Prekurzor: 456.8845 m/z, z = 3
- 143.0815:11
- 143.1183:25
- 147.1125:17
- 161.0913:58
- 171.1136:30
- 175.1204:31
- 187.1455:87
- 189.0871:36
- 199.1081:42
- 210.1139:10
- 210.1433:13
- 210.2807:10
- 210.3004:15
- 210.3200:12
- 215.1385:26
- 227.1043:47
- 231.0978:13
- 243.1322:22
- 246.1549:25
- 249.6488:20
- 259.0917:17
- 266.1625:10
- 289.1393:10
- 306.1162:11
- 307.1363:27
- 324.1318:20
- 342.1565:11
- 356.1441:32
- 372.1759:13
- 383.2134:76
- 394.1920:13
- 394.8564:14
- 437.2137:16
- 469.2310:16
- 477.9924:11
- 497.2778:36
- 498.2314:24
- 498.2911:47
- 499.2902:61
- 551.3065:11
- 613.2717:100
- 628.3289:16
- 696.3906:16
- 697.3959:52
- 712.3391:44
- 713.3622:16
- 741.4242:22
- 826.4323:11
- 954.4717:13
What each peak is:
- 175.12: y1 +R
- 246.15: y2 +A
- 383.21: y3 +H
- 613.27: y5 +N(deam)D
- 307.14: y5^2
- 712.34: y6 +V
- 954.47: y8 +EL
- 394.19: y10^3 +PE
- 189.09: b2 +TS
- 469.23: y8-NH3^2
- 161.09: a2
- 324.13: int(DHA)
- 356.14: int(PEE)
- 372.18: int(EEL)
Candidate sequences:
1. TSPEELVN(deam)DHAR | 0.95
Mods: deamidation on N8
Formula: C56H89N17O23
Monoisotopic mass: 1367.6317 Da
Share of listed intensity explained: 38%
Cleavages seen: 7 of 11
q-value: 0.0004
Measured neutral mass: 1367.632 Da

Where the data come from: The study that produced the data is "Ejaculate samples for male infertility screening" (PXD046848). The sample is from Homo sapiens. Experimental condition: material: spermatozoa; clinical group: healthy normozoospermic fertile. Peptides were generated by digestion with trypsin. Acquisition instrument: Q Exactive HF.